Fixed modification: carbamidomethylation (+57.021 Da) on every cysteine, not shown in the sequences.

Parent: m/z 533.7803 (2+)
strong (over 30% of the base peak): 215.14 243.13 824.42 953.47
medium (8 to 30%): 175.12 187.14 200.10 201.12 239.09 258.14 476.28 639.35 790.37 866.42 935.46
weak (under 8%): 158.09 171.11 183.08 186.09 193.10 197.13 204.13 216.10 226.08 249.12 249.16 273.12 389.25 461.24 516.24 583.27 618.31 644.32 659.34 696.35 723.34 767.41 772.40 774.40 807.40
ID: LEGQYSLTR
Assignment confidence: secure, 99%
PTMs: none
Calculated monoisotopic mass: 1065.5455 Da
Error: +0.5 ppm
Explained intensity: 66%
Bond coverage: 7 of 8
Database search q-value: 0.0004
Precursor neutral mass: 1065.546 Da
Identified fragments: 824.42 y(7), 215.14 a(2), 953.47 y(8), 243.13 b(2), 175.12 y(1), 639.35 y(5), 476.28 y(4), 201.12 int. SL, 935.46 y(8)-H2O, 807.40 y(7)-NH3, 186.09 int. GQ, 767.41 y(6), 389.25 y(3), 158.09 y(1)-NH3

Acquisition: The sample was prepared from Nicotiana benthamiana. Digestion of the proteins employed trypsin. The measurements used Q Exactive as the mass spectrometer and HCD for fragmentation.